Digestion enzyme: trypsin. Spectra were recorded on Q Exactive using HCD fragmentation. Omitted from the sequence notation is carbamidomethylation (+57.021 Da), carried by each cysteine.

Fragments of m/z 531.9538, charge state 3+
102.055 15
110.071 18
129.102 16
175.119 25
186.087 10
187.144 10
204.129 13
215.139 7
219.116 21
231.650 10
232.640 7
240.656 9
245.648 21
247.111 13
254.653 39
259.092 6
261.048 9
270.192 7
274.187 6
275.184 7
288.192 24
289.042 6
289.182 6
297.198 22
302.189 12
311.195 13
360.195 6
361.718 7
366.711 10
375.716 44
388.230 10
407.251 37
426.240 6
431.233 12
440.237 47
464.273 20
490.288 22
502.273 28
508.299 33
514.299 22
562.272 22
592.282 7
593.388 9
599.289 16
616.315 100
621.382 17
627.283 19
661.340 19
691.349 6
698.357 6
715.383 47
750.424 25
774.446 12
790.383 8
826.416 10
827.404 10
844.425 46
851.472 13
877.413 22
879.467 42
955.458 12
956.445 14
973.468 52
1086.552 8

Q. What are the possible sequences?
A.
1. RLHTLEEVNNNVR: 99%

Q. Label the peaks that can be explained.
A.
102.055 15 imm(E)
110.071 18 imm(H)
129.102 16 none
175.119 25 y1
186.087 10 none
187.144 10 int(TL-CO)
204.129 13 b3^2
215.139 7 int(TL)
219.116 21 none
231.650 10 none
232.640 7 none
240.656 9 none
245.648 21 b4-H2O^2
247.111 13 none
254.653 39 b4^2
259.092 6 int(EE)
261.048 9 none
270.192 7 b2
274.187 6 y2
275.184 7 none
288.192 24 none
289.042 6 none
289.182 6 none
297.198 22 none
302.189 12 b5-H2O^2
311.195 13 b5^2
360.195 6 none
361.718 7 none
366.711 10 b6-H2O^2
375.716 44 b6^2
388.230 10 y3
407.251 37 b3
426.240 6 none
431.233 12 b7-H2O^2
440.237 47 b7^2
464.273 20 none
490.288 22 b4-H2O
502.273 28 y4
508.299 33 b4
514.299 22 none
562.272 22 none
592.282 7 none
593.388 9 a5
599.289 16 y5-NH3
616.315 100 y5
621.382 17 b5
627.283 19 none
661.340 19 none
691.349 6 none
698.357 6 y6-NH3
715.383 47 y6
750.424 25 b6
774.446 12 none
790.383 8 none
826.416 10 y7-H2O
827.404 10 y7-NH3
844.425 46 y7
851.472 13 a7
877.413 22 none
879.467 42 b7
955.458 12 y8-H2O
956.445 14 y8-NH3
973.468 52 y8
1086.552 8 y9

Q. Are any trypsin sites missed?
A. Missed after R1; count 1.

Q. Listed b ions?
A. b2, b3, b4, b5, b6 and b7.